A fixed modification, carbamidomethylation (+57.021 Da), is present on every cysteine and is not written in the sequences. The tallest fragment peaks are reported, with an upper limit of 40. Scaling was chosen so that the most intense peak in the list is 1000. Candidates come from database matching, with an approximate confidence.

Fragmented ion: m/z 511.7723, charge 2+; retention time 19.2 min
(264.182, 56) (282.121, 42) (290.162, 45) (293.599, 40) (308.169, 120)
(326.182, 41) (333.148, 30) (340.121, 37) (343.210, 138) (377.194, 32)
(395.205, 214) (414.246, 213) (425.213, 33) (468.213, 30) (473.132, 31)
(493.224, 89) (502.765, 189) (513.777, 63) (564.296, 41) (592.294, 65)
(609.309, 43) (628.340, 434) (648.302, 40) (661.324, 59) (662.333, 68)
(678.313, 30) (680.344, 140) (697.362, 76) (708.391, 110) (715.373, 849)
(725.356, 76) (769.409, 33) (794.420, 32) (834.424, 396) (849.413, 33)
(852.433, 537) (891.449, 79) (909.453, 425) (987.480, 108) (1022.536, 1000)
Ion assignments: 343.21 -> y3+ +PAR; 414.25 -> y4+ +A; 628.34 -> y6+ +DV; 715.37 -> y7+ +S; 852.43 -> y8+ +H; 909.45 -> y9+ +G; 308.17 -> b3+ +LGH; 395.21 -> b4+ +S; 609.31 -> b6+ +DV; 680.34 -> b7+ +A; 326.18 -> y3-NH3+; 697.36 -> y7-H2O+; 834.42 -> y8-H2O+; 891.45 -> y9-H2O+; 290.16 -> b3-H2O+; 377.19 -> b4-H2O+; 662.33 -> b7-H2O+; 502.77 -> prec-H2O++; 1022.54 -> prec+; 282.12 -> int. GHS
Rank 1: LGHSDVAPAR 99%
Mods: none
Backbone bonds with an ion: 6 of 9
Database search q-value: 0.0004
Order taken from the database: D5-V6, P8-R10

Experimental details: Sampled organism(s): Caulobacter vibrioides NA1000. The digestion used trypsin. Data acquired on timsTOF Pro.